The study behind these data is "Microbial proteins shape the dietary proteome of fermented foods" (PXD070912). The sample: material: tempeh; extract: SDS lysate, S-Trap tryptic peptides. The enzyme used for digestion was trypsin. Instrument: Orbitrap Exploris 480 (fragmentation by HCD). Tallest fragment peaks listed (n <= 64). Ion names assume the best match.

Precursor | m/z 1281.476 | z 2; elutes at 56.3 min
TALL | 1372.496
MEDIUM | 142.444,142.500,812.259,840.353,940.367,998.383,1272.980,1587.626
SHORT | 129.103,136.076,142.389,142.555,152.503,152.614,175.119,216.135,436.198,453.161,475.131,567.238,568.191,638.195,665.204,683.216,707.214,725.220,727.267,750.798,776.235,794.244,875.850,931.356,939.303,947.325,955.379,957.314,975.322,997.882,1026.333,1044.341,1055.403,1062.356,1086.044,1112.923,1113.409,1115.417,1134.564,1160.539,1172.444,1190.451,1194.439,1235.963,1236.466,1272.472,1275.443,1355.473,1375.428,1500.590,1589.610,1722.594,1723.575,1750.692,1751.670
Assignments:
175.119: y1
436.198: y3
567.238: y4
727.267: y5
840.353: y6
955.379: y7
1115.417: y8
1275.443: y9
1372.496: y10
1500.590: y11
750.798: y11^2
1587.626: y12
1750.692: y13
875.850: y13^2
940.367: y14^2
997.882: y15^2
1055.403: y16^2
453.161: b4
568.191: b5
683.216: b6
812.259: b7
975.322: b8
1062.356: b9
1190.451: b10
1722.594: b14
1355.473: y10-NH3
931.356: y14-H2O^2
665.204: b6-H2O
794.244: b7-H2O
957.314: b8-H2O
1044.341: b9-H2O
1172.444: b10-H2O
947.325: a8
1272.472: precursor-H2O^2
216.135: internal SK
475.131: internal DDDE
136.076: Y immonium
998.383: y15^2 M+1
1272.980: precursor-H2O^2 M+1
Best candidate: SSYDDDEYSKPC[+57.0215]C[+57.0215]DLC[+57.0215]MC[+57.0215]TR [99%]
Chemical formula: C100H152N28O41S5 | Backbone bonds with an ion: 15 of 19 | Observed mass: 2560.937 Da | Cleavage: one end was not made by the enzyme | Stretches of unproven order: S1-D4, C18-T19